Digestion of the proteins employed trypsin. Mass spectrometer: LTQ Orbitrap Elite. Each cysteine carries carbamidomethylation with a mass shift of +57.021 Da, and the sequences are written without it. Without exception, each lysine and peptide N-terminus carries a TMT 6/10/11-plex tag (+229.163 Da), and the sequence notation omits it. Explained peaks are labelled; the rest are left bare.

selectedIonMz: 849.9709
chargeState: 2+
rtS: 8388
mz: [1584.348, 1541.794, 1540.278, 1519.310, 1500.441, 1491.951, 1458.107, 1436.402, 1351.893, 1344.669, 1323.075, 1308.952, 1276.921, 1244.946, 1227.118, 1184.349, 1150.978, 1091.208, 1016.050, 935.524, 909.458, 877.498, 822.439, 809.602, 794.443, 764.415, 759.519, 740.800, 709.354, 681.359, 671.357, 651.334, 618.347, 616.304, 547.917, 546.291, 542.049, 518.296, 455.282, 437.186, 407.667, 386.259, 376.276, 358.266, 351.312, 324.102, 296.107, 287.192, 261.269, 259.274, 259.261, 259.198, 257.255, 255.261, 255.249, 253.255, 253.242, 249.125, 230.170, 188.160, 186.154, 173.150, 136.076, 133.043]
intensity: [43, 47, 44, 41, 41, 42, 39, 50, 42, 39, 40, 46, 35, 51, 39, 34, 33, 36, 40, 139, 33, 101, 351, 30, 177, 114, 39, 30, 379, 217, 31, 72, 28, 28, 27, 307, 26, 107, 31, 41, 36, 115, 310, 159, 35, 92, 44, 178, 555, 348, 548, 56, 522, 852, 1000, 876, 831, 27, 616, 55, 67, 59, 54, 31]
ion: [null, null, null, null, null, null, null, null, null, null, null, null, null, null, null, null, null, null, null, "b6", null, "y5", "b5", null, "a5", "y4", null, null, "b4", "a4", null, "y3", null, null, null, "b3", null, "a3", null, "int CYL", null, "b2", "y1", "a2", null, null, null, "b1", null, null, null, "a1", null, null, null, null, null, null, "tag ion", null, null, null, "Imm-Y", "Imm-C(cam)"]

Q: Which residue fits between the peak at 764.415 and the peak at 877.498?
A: The observed gap, 113.083, agrees with the residue mass of leucine or isoleucine (L/I), 113.084.

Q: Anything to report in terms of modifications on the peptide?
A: No reportable modification.

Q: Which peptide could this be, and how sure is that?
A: GVCYLILCDK (confidence 0.99)

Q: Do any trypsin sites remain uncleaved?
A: The peptide contains none.

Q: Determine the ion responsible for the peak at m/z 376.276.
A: m/z 376.276, ion y1, the last residue (K), charge 1+.